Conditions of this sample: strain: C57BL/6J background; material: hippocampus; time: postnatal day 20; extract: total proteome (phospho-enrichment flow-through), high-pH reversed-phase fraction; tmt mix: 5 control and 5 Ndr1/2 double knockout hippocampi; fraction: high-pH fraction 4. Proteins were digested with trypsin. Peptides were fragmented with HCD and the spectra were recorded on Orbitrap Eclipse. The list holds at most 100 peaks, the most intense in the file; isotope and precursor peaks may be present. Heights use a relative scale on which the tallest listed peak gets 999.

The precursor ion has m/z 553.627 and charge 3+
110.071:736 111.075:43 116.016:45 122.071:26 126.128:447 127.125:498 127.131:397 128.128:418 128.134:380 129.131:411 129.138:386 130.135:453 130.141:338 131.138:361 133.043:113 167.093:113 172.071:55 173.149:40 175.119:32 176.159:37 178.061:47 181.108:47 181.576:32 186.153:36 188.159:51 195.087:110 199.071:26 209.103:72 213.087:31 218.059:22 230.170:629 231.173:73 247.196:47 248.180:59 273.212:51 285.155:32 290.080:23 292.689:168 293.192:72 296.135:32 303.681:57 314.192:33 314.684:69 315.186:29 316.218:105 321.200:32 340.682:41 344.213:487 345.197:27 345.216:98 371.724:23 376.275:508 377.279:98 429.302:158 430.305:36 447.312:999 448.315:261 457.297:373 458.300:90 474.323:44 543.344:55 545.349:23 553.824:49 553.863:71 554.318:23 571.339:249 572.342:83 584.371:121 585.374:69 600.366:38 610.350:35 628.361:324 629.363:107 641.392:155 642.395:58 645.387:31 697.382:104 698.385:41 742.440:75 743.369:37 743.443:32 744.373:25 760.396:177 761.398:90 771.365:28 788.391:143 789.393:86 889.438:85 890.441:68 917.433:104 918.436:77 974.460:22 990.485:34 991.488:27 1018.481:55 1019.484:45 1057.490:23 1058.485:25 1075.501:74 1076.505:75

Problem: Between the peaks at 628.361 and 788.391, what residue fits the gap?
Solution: Gap 160.030: cysteine (C) with carbamidomethylation, residue mass 160.031.

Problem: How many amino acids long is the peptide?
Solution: Its length is 11 residues.

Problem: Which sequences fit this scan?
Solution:
#1 [TMT6plex]-NLNGC[Carbamidomethyl]ETGHAK[TMT6plex] - firm, 99%

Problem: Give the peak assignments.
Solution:
y2: 447.312
Imm-H: 110.071
whole tag: 230.170
y1: 376.275
tag reporter: 127.125
b1: 344.213
tag reporter: 130.135
tag reporter: 126.128
tag reporter: 128.128
tag reporter: 129.131
tag reporter: 127.131
tag reporter: 129.138
tag reporter: 128.134
b2: 457.297
tag reporter: 131.138
tag reporter: 130.141
b4: 628.361
y2 M+1: 448.315
b3: 571.339
a5: 760.396
y3^2: 292.689
a2: 429.302
y4: 641.392
b5: 788.391
y3: 584.371
Imm-C(cam): 133.043
internal GH-28: 167.093
internal GH: 195.087
b4 M+1: 629.363
a1: 316.218
b6: 917.433
b1 M+1: 345.216
y1 M+1: 377.279
a5 M+1: 761.398
b2 M+1: 458.300
b5 M+1: 789.393
a6: 889.438
b3 M+1: 572.342
b6 M+1: 918.436
b8 M+1: 1076.505
y5: 742.440
b8: 1075.501
whole tag M+1: 231.173
internal HA: 209.103
y3^2 M+1: 293.192
y3 M+1: 585.374
a6 M+1: 890.441
y4 M+1: 642.395
b7: 1018.481
a3: 543.344
internal NG: 172.071
internal HA-28: 181.108
b7 M+1: 1019.484
Imm-H M+1: 111.075
a4: 600.366
a2 M+1: 430.305
b4-18: 610.350
a7: 990.485
y4^2: 321.200
internal TGH: 296.135
y5 M+1: 743.443
internal LNG: 285.155
b5-17: 771.365
a7 M+1: 991.488
b8-17: 1058.485
y5^2: 371.724
b8-18: 1057.490
internal C[Carbamidomethyl]E: 290.080
internal GC[Carbamidomethyl]: 218.059

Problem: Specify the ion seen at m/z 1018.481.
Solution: m/z 1018.481 is labelled b7, which refers to the first 7 residues (NLNGCET), charge 1+.

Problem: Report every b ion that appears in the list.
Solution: b1, b2, b3, b4, b5, b6, b7 and b8.

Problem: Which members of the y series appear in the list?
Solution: y1, y2, y3, y4 and y5.